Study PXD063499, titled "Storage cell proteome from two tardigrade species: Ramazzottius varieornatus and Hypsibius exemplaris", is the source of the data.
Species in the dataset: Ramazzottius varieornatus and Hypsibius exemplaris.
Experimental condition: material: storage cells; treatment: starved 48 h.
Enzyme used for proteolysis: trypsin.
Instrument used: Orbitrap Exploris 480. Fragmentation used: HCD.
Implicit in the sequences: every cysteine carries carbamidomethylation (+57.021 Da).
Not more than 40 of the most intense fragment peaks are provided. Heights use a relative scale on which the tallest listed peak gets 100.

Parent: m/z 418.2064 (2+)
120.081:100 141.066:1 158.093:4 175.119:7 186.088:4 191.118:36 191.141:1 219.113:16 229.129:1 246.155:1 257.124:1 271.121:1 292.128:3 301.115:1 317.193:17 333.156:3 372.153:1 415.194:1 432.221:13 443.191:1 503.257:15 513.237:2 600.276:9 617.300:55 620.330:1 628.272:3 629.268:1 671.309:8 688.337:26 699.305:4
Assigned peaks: 175.119 y1 +R, 246.155 y2 +A, 317.193 y3 +A, 432.221 y4 +D, 503.257 y5 +A, 617.300 y6 +N, 688.337 y7 +A, 219.113 b2 +FA, 333.156 b3 +N, 158.093 y1-NH3, 229.129 y2-NH3, 415.194 y4-NH3, 600.276 y6-NH3, 671.309 y7-NH3, 191.118 a2, 186.088 internal-AN, 257.124 internal-ANA, 301.115 internal-NAD, 372.153 internal-ANAD, 120.081 F immonium
Match: FANADAAR [0.99]
Monoisotopic mass: 834.3984 Da; Cleavages seen: 7 of 7; From protein: RRM domain-containing protein (BV898_06904, A0A1W0WV47); Protein positions: 436-443; Measured neutral mass: 834.398 Da; Order taken from the database: none